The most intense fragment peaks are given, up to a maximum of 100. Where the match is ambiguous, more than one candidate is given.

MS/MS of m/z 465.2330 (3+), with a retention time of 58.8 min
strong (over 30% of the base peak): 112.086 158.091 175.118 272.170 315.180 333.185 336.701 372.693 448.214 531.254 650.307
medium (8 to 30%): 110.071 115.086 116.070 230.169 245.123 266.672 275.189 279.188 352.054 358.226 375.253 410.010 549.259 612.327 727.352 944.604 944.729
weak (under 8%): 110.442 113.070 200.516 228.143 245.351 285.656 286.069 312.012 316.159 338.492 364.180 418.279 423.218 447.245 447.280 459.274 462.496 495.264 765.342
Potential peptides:
1. (tmt)-QRDDTTDASR, probability 99%
Modifications: a TMT 6/10/11-plex tag on the N-terminus; Error: -1.8 ppm; Bonds covered: 7 of 9; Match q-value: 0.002; Neutral mass: 1392.677 Da; Residues the ladder does not order: R2-D3, A8-S9
Ions assigned: 531.254 = b7 2+; 372.693 = b4 2+; 333.185 = y3; 175.118 = y1; 315.180 = b3 2+; 650.307 = y6; 158.091 = y1-NH3; 448.214 = y4; 112.086 = immonium R-NH3; 727.352 = b4-NH3; 245.123 = y2-NH3; 549.259 = y5; 230.169 = cleaved tag; 358.226 = b1; 612.327 = b3-NH3; 316.159 = y3-NH3; 423.218 = b5 2+; 364.180 = b4-NH3 2+

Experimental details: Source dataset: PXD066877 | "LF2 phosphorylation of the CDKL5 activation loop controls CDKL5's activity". The sample under study is from Chlamydomonas reinhardtii. Sample conditions: method: TMT 6-plex, Q Exactive Plus. Cleaved with trypsin. The peptide ions were fragmented by HCD.